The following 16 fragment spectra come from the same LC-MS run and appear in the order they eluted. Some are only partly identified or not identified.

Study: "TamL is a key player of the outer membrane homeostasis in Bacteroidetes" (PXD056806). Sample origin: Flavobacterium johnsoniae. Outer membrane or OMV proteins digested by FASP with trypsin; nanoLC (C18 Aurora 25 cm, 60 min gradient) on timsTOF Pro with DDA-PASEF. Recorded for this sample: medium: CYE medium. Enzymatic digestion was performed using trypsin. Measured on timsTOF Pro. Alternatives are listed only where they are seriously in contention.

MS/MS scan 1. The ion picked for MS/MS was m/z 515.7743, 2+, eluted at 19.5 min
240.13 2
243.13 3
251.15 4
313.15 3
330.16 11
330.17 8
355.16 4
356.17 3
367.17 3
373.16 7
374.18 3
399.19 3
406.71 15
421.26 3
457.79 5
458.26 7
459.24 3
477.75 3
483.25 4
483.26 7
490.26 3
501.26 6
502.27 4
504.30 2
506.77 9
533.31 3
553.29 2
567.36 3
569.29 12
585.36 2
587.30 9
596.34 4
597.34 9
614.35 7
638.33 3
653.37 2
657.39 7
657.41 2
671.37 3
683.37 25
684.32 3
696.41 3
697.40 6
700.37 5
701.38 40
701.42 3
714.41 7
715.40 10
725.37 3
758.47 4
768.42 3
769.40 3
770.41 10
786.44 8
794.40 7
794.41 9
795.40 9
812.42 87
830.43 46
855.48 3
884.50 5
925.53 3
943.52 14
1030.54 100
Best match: no confident match

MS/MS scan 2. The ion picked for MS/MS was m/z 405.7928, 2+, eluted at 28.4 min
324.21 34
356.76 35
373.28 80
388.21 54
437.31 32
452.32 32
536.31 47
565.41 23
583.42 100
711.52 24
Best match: VKPILLK
ID confidence: likely, 80%
Ion assignments: 373.28 y3; 583.42 y5; 711.52 y6; 437.31 int. PILL; 452.32 int. KPIL

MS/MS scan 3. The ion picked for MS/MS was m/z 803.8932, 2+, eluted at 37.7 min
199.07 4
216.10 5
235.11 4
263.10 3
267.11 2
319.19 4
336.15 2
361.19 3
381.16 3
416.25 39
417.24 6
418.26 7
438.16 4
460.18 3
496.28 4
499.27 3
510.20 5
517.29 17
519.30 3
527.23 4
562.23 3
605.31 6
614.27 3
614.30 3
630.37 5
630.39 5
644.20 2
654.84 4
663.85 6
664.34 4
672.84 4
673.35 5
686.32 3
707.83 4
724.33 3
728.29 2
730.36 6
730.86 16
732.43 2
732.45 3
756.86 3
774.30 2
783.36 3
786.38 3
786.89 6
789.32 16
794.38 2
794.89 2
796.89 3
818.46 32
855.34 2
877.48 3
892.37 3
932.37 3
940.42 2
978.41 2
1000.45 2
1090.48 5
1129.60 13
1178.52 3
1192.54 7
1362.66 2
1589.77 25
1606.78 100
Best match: unassigned

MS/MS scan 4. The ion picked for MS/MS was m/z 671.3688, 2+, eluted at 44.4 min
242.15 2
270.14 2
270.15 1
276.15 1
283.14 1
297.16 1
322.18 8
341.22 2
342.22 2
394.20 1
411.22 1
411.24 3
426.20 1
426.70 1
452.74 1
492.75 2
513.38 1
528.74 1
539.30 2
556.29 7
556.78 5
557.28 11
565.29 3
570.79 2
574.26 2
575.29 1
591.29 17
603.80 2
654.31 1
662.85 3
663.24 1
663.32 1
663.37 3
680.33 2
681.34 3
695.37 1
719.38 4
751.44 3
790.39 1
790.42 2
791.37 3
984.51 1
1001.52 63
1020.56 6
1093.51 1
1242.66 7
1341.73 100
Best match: no peptide assigned

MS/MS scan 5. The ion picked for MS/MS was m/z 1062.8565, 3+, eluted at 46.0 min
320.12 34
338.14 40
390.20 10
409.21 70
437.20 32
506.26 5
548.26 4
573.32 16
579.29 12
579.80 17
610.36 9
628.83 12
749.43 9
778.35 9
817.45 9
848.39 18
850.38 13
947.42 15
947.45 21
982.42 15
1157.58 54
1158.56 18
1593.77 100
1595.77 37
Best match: unidentified

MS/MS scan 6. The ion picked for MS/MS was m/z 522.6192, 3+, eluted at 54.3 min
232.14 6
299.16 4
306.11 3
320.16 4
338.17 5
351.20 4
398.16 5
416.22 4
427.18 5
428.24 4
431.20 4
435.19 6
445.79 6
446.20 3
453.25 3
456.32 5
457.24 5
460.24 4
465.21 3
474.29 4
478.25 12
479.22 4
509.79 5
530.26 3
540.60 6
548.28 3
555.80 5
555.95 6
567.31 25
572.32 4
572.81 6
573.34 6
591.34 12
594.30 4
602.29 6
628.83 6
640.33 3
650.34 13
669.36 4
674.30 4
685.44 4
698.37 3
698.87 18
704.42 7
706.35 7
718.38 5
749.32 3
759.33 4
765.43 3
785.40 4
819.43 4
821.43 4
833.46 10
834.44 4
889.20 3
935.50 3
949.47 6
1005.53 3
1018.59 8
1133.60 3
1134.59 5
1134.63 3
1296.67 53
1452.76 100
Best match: unidentified

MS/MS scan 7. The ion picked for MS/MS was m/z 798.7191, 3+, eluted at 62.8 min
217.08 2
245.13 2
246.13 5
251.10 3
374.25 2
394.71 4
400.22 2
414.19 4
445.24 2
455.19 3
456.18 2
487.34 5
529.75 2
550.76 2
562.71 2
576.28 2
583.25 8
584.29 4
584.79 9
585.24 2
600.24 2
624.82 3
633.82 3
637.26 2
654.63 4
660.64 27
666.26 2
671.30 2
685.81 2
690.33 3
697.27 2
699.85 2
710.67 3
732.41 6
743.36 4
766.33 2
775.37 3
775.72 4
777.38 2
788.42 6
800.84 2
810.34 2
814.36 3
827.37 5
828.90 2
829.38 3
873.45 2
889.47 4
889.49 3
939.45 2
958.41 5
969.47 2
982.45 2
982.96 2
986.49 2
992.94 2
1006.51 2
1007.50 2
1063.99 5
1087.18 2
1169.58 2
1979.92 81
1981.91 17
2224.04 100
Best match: AVPFPNNEQMVYDTGEDLKAR
ID confidence: very likely, 90%
Precursor error: +1.4 ppm
Ion assignments: 374.25 y3; 487.34 y4; 788.42 y7; 394.71 y7^2; 889.47 y8; 445.24 y8^2; 584.29 y10^2; 633.82 y11^2; 1979.92 y17; 1063.99 y18^2; 2224.04 y19; 986.49 y9-H2O; 624.82 y11-H2O^2; 690.33 y12-H2O^2; 245.13 int. PF; 455.19 int. PNNE; 583.25 int. PNNEQ

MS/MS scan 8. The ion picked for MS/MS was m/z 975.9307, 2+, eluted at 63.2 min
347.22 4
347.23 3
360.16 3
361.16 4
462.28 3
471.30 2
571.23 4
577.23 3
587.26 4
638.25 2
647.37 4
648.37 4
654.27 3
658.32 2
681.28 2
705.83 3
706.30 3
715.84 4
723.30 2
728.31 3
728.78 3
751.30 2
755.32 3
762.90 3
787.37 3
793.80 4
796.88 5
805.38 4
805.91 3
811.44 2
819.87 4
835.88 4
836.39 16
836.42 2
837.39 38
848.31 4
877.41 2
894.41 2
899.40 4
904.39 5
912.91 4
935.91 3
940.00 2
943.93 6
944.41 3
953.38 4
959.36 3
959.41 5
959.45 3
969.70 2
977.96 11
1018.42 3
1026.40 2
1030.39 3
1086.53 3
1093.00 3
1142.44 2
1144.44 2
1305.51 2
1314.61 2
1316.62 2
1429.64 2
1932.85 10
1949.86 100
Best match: unknown

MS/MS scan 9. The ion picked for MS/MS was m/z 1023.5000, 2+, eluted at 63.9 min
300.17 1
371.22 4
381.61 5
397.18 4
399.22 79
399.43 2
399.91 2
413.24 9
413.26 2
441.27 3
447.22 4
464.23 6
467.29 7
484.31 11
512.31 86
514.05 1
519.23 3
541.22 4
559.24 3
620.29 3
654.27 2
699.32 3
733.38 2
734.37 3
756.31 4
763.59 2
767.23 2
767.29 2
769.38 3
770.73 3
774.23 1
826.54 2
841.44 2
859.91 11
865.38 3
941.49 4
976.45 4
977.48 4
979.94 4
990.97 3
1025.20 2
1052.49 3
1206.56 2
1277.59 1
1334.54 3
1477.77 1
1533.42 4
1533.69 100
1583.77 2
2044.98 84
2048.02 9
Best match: no confident match

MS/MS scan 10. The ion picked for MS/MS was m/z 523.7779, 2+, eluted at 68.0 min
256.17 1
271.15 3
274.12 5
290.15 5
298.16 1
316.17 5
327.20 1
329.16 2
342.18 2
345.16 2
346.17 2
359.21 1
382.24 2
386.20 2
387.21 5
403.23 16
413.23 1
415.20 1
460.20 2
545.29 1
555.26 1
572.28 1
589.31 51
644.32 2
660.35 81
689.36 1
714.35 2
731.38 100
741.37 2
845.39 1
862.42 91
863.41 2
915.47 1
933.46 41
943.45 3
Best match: no reliable match

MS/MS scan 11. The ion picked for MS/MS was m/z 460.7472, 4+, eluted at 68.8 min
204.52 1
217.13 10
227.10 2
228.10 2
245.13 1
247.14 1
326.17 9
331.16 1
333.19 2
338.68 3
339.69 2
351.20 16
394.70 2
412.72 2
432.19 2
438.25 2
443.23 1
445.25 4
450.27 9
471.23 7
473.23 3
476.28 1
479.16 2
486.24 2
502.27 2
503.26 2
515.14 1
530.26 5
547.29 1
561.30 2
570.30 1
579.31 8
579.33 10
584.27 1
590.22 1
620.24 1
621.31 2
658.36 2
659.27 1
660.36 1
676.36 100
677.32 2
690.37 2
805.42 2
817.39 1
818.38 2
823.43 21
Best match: no peptide assigned

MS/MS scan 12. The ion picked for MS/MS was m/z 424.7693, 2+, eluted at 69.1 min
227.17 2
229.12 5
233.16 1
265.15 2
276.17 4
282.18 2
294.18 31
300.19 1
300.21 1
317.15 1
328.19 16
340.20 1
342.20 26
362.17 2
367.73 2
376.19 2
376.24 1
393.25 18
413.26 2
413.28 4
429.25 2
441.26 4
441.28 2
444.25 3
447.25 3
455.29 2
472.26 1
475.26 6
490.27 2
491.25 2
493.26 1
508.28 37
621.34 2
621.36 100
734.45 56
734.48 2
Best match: no confident match
Several fragments fit a peptide of similar m/z: IIIDVFK [z=2] - 227.17 b2; 294.18 y2; 393.25 y3; 455.29 b4; 508.28 y4; 621.36 y5; 734.45 y6

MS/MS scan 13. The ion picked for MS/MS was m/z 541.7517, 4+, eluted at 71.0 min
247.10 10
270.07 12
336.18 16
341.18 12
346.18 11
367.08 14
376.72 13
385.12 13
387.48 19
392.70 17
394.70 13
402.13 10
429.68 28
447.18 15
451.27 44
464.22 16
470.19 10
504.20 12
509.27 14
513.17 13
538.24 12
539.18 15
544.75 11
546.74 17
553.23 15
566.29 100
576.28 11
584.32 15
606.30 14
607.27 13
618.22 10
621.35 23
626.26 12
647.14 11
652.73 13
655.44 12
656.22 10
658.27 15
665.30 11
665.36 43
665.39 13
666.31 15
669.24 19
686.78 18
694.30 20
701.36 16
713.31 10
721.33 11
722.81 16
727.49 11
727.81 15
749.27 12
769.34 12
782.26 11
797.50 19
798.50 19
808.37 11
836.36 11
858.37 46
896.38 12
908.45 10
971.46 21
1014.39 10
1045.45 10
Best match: no peptide assigned

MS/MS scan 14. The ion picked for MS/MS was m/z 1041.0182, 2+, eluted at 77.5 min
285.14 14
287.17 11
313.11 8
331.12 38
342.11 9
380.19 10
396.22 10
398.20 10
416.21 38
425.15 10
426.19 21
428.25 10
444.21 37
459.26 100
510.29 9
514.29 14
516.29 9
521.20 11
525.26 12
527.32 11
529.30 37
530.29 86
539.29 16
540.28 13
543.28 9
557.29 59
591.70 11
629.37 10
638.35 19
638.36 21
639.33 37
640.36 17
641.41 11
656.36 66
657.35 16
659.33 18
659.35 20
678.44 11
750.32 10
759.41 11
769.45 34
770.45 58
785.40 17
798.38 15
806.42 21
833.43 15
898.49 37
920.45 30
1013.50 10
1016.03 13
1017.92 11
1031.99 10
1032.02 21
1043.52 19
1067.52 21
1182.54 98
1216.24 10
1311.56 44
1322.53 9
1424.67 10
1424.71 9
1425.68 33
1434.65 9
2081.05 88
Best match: unassigned
Several fragments fit a peptide of similar m/z: ESNIIVLEDFNFEAPNTK [z=2] - 459.26 y4; 530.29 y5; 557.29 b5; 656.36 b6; 769.45 b7; 898.49 b8; 920.45 y8; 1067.52 y9; 1182.54 y10; 1424.67 y12

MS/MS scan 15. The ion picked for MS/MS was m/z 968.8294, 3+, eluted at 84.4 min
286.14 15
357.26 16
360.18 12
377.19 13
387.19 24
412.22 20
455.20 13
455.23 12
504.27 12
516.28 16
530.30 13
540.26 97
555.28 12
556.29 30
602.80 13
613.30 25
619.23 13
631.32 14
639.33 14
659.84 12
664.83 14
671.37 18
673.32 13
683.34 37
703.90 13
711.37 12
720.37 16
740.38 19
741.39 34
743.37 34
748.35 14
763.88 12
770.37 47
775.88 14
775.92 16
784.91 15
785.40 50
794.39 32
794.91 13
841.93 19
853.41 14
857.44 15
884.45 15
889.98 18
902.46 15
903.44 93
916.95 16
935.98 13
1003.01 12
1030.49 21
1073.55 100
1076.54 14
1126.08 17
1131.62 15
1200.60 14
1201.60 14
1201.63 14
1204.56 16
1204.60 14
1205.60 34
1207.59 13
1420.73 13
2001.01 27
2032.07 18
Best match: no reliable match
Several fragments fit a peptide of similar m/z: ELTAGTQSIEGLGDITIMGLYTVYETK [z=3] - 540.26 y4; 740.38 y6; 903.44 y7; 1073.55 y9; 1200.60 b12; 2001.01 b20

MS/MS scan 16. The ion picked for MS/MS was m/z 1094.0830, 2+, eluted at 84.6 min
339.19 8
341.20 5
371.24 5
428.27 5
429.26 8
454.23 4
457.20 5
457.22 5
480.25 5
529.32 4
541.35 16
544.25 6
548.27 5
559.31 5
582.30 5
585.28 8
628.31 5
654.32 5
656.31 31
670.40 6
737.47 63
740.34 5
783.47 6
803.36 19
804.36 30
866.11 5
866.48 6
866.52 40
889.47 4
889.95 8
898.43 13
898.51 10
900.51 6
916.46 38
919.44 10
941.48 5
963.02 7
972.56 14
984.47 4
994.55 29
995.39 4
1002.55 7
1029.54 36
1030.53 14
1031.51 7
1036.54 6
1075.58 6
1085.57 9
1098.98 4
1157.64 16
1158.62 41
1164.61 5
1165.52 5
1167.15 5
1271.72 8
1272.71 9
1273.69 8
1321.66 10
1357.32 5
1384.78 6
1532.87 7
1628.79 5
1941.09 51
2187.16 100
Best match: no confident match